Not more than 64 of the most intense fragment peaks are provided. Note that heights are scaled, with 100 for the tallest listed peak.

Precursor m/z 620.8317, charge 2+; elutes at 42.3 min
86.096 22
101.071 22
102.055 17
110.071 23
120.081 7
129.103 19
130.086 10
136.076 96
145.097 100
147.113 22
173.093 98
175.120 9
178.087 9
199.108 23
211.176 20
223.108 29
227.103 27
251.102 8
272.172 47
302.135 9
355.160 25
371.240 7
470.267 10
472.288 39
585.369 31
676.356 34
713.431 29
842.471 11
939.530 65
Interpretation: TAEPEQLTVPR
Certainty: 99%
Molecular formula: C53H89N15O19 | Calculated mass: 1239.6459 Da | Error: +2.4 ppm | Backbone bonds with an ion: 9 of 10 | Observed mass: 1239.649 Da | Order not shown by the fragments: T1-A2
Annotated peaks:
86.096 22 immonium L/I
101.071 22 immonium Q
102.055 17 immonium E
110.071 23 n/a
120.081 7 n/a
129.103 19 n/a
130.086 10 n/a
136.076 96 n/a
145.097 100 a2
147.113 22 n/a
173.093 98 b2
175.120 9 y1
178.087 9 n/a
199.108 23 internal-EP-CO
211.176 20 n/a
223.108 29 n/a
227.103 27 internal-EP
251.102 8 n/a
272.172 47 y2
302.135 9 b3
355.160 25 internal-PEQ
371.240 7 y3
470.267 10 y8²⁺
472.288 39 y4
585.369 31 y5
676.356 34 n/a
713.431 29 y6
842.471 11 y7
939.530 65 y8

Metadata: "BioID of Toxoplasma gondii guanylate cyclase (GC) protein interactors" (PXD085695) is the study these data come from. This one is from Toxoplasma gondii RH. Conditions of this sample: strain: RH; material: tachyzoites (purified from human foreskin fibroblasts); treatment: biotin 160 µM; time: 18 h; medium: D10 medium on human foreskin fibroblasts; extract: streptavidin pull-down of biotinylated proteins, on-bead trypsin digest. The enzyme used for digestion was trypsin. Which instrument? Q Exactive.